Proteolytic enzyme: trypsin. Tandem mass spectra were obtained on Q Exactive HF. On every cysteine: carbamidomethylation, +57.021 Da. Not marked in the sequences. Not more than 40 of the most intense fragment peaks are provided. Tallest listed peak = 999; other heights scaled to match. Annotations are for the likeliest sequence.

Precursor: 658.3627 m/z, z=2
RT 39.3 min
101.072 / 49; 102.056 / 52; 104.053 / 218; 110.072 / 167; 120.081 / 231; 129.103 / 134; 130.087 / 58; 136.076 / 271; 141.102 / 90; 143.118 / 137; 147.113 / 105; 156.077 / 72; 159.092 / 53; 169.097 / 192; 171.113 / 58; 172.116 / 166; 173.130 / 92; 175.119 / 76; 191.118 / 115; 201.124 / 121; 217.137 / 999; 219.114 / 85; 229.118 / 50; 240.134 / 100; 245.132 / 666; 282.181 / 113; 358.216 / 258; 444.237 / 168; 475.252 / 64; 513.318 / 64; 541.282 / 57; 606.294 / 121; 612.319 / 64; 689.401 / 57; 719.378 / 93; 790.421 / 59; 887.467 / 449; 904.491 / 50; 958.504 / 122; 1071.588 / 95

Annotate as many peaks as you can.
y1 at 147.113, y4 at 475.252, y5 at 606.294, y6 at 719.378, y7 at 790.421, y8 at 887.467, y8^2 at 444.237, y9 at 958.504, y10 at 1071.588, b2 at 245.132, b3 at 358.216, y1-18 at 129.103, y1-17 at 130.087, a2 at 217.137, internal AP-28 at 141.102, internal AP at 169.097, internal APA at 240.134, internal LAP at 282.181, internal PAIMQ at 541.282, internal PAIMQA at 612.319, Imm-Q at 101.072, Imm-E at 102.056, Imm-M at 104.053

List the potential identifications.
MILAPAIMQAEK 0.99

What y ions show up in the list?
y1, y4, y5, y6, y7, y8, y9 and y10.